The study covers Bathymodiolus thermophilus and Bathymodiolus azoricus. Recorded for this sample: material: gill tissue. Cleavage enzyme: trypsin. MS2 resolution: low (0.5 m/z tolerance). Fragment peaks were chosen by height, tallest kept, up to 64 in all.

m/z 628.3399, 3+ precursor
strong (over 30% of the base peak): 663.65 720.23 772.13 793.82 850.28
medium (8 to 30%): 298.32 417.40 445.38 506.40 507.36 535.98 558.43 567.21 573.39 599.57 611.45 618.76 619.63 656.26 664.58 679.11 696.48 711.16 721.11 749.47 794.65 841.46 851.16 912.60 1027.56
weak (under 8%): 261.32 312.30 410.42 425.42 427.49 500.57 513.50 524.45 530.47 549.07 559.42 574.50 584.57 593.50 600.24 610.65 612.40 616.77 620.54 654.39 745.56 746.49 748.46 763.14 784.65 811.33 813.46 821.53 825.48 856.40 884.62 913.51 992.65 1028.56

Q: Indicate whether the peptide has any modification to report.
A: No, nothing to report.

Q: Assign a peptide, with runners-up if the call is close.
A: SPLFLGTAALSEGDVLHR, 0.99

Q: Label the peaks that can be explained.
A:
312.30	y2
425.42	y3
524.45	y4
696.48	y6
825.48	y7
912.60	y8
513.50	y9 2+
549.07	y10 2+
584.57	y11 2+
663.65	y13 2+
720.23	y14 2+
793.82	y15 2+
850.28	y16 2+
567.21	y16 3+
599.57	y17 3+
298.32	b3
445.38	b4
558.43	b5
506.40	y4-H2O
711.16	y14-H2O 2+
417.40	a4
559.42	b5 isotope
913.51	y8 isotope